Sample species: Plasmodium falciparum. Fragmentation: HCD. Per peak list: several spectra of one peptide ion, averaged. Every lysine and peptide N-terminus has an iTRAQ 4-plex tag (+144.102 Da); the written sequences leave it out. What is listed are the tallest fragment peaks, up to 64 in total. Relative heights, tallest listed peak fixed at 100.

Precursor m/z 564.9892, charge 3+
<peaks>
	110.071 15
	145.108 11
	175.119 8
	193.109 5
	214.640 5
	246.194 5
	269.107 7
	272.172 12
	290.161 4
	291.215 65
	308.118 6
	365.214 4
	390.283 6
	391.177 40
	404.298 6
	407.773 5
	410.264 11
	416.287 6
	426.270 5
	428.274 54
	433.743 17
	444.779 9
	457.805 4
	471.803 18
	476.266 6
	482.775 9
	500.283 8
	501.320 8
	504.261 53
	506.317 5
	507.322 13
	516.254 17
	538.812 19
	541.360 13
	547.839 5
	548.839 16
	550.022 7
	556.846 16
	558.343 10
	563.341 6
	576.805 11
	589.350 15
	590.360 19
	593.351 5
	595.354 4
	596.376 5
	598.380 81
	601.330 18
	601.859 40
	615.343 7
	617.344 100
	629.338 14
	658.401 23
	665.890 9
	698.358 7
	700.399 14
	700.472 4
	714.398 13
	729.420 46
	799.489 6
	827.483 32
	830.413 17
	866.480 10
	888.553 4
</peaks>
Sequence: MDLLPLHMGLHK
Match confidence: secure, 99%
Chemical formula: C71[13C]6H129N19[15N]2O17S2
Backbone bonds with an ion: 10 of 11
Order not fixed by the main ion series: M1-D2
Peaks accounted for:
m/z 110.071: imm(H)
m/z 145.108: whole tag
m/z 214.640: y2++
m/z 269.107: internal-HM
m/z 291.215: y1+
m/z 365.214: y5++
m/z 391.177: b2+
m/z 410.264: y2-H2O+
m/z 428.274: y2+
m/z 433.743: y6++
m/z 476.266: a3+
m/z 482.775: b7++
m/z 504.261: b3+
m/z 538.812: y8++
m/z 541.360: y3+
m/z 576.805: b9++
m/z 589.350: a4+
m/z 595.354: y9++
m/z 598.380: y4+
m/z 617.344: b4+
m/z 700.399: y11-H2O++
m/z 714.398: b5+
m/z 729.420: y5+
m/z 799.489: a6+
m/z 827.483: b6+
m/z 866.480: y6+